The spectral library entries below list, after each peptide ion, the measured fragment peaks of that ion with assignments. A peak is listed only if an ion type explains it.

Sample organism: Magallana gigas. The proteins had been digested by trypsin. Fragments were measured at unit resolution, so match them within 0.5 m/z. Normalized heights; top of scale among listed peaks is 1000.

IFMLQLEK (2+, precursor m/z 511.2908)
233.2 (258)(a2) 261.2 (274)(b2) 389.3 (32)(y3) 392.3 (67)(b3) 630.4 (194)(y5) 631.4 (63)(y5+i)
633.4 (40)(b5) 746.4 (62)(b6) 761.5 (1000)(y6) 762.4 (277)(y6+i) 875.5 (45)(b7) 876.5 (21)(b7+i)
908.5 (90)(y7) 909.5 (46)(y7+i)
Match confidence: almost certain

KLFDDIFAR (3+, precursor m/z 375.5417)
120.1 (27)(immonium F) 175.1 (35)(y1) 197.2 (243)(y3^2) 246.2 (125)(y2) 253.7 (43)(y4^2) 310.3 (27)(b5^2)
366.8 (845)(b6^2) 393.3 (1000)(y3) 394.3 (80)(y3+i) 431.2 (29)(b7-H2O^2) 440.3 (94)(b7^2) 489.2 (28)(y4-NH3)
490.2 (12)(y4-NH3+i) 506.4 (14)(y4) 619.3 (405)(b5) 620.3 (60)(b5+i) 732.4 (143)(b6) 733.4 (31)(b6+i)
Match confidence: almost certain

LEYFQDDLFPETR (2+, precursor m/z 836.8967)
276.3 (74)(y2) 502.3 (1000)(y4) 503.3 (120)(y4+i) 649.4 (365)(y5) 650.4 (62)(y5+i) 716.0 (192)(y11^2)
762.4 (85)(y6) 780.5 (55)(y12^2) 796.4 (59)(b6) 828.2 (182)(precursor-H2O^2) 877.5 (80)(y7) 911.3 (84)(b7)
912.4 (50)(b7+i) 992.5 (184)(y8) 993.6 (49)(y8+i) 1007.5 (50)(b8-NH3) 1024.5 (151)(b8) 1025.5 (84)(b8+i)
1120.6 (144)(y9) 1171.5 (505)(b9) 1172.5 (236)(b9+i) 1267.6 (80)(y10) 1268.6 (54)(b10) 1430.8 (48)(y11)
Match confidence: almost certain

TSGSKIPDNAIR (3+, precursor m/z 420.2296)
161.1 (36)(a2) 189.1 (53)(b2) 343.4 (60)(y6^2) 359.2 (23)(y3) 393.9 (38)(b8^2) 399.8 (804)(y7^2)
414.4 (86)(precursor-H2O^3) 461.3 (168)(b5) 462.3 (32)(b5+i) 507.5 (35)(y9^2) 535.9 (1000)(y10^2) 579.5 (152)(y11^2)
685.4 (23)(y6)
Match confidence: almost certain

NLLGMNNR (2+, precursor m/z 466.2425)
200.1 (253)(a2) 228.2 (290)(b2) 289.3 (31)(y2) 313.2 (44)(a3) 341.3 (462)(b3) 352.9 (114)(y6^2)
398.3 (64)(b4) 403.3 (107)(y3) 457.5 (377)(precursor-H2O^2) 512.3 (32)(b5-NH3) 516.3 (23)(y4-H2O) 529.4 (74)(b5)
530.3 (30)(b5+i) 534.3 (99)(y4) 535.3 (29)(y4+i) 591.2 (1000)(y5) 592.3 (241)(y5+i) 704.4 (907)(y6)
705.4 (240)(y6+i)
Match confidence: almost certain

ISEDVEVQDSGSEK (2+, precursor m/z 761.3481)
420.4 (125)(y4) 445.3 (86)(b4) 507.2 (260)(y5) 526.3 (140)(b5-H2O) 544.3 (270)(b5) 545.3 (68)(b5+i)
622.3 (654)(y6) 623.2 (146)(y6+i) 661.6 (349)(y12^2) 673.3 (215)(b6) 674.3 (102)(b6+i) 705.1 (148)(y13^2)
733.3 (137)(y7-NH3) 750.4 (969)(y7) 752.3 (504)(precursor-H2O^2) 849.4 (875)(y8) 850.3 (358)(y8+i) 900.5 (213)(b8)
901.5 (69)(b8+i) 978.4 (1000)(y9) 979.5 (562)(y9+i) 1015.4 (133)(b9) 1077.5 (245)(y10) 1078.5 (189)(y10+i)
1192.5 (219)(y11) 1193.6 (95)(y11+i)
Match confidence: almost certain